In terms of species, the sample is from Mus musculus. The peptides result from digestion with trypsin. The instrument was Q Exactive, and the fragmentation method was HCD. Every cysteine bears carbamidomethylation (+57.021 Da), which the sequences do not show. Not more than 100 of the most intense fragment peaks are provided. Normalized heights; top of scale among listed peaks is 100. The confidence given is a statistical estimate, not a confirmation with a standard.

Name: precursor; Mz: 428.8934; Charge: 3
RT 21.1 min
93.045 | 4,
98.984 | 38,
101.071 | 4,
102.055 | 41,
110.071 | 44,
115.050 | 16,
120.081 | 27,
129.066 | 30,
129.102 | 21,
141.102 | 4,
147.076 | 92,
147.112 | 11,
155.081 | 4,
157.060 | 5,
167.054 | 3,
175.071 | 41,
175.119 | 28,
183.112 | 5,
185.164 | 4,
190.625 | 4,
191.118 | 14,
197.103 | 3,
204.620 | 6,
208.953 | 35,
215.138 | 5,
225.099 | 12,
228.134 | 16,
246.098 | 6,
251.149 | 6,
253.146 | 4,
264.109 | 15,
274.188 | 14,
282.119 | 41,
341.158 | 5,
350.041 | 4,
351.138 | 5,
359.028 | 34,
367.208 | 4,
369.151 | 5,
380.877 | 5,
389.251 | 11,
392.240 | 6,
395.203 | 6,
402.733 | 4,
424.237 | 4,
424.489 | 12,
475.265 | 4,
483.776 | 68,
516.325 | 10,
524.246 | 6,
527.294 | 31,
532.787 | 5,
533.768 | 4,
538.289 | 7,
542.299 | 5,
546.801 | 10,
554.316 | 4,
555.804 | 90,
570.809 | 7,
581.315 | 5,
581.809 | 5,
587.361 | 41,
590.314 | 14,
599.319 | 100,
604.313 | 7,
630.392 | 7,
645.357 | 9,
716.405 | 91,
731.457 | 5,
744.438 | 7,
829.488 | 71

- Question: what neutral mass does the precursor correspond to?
  The calculation (m/z − 1.00728) × 3 returns 1283.658 Da.

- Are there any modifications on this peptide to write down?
  Reportable modification: yes; a diglycine remnant of ubiquitin on K9.

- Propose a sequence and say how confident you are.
    SSGSHLEAK[GG]VR, probability 0.99

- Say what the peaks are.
  102.055,immonium E
110.071,immonium H
147.076,a2
157.060,b2-H2O
175.071,b2
175.119,y1
197.103,internal SH-CO
225.099,internal SH
251.149,internal HL
264.109,internal GSH-H2O
274.188,y2
282.119,internal GSH
369.151,internal SGSH
395.203,internal GSHL
475.265,y7-NH3 2+
483.776,y7 2+
516.325,y3
527.294,y8 2+
546.801,y9-H2O 2+
555.804,y9 2+
587.361,y4
590.314,y10-H2O 2+
599.319,y10 2+
716.405,y5
829.488,y6

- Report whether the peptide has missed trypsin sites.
  The peptide contains none.